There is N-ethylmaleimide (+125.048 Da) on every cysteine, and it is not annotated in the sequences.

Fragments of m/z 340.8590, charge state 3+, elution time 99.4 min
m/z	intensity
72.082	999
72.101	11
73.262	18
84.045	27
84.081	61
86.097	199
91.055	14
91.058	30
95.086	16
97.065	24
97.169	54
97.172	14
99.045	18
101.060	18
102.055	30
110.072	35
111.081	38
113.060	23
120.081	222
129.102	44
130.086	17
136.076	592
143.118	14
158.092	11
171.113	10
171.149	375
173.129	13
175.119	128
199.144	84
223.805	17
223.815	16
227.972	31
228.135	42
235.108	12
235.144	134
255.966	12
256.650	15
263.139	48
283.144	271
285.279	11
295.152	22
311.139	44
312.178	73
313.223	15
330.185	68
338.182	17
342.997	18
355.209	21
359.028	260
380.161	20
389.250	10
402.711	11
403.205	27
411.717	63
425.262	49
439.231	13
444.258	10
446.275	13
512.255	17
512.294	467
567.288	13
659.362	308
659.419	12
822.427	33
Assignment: VVYFSIHR (firm, 99%)
Elemental formula: C49H73N13O11; Theoretical neutral mass: 1019.5553 Da; Error: -0.1 ppm; Intensity explained: 80%; Backbone bonds with an ion: 6 of 7; Neutral mass: 1019.555 Da
Peaks accounted for: imm. V 72.082, imm. Y 136.076, y4 512.294, a2 171.149, y5 659.362, internal-YF-CO 283.144, imm. F 120.081, imm. L/I 86.097, internal-VY-CO 235.144, y1 175.119, b2 199.144, y2 312.178, y5²⁺ 330.185, y6²⁺ 411.717, y3 425.262, internal-VY 263.139, internal-YF 311.139, imm. H 110.072, y6 822.427, y6-NH3²⁺ 403.205, y2-NH3 295.152, internal-SIH 338.182, y4²⁺ 256.650, internal-FS 235.108, y1-NH3 158.092, y6-H2O²⁺ 402.711

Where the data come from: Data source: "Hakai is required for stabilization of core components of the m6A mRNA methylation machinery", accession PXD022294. Sample: Drosophila melanogaster. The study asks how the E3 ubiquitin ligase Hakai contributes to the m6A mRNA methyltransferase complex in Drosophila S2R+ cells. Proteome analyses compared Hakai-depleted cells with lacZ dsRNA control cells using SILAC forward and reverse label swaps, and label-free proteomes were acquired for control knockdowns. The protein sample was treated with trypsin for digestion. Instrument = Q Exactive Plus; fragmentation = HCD.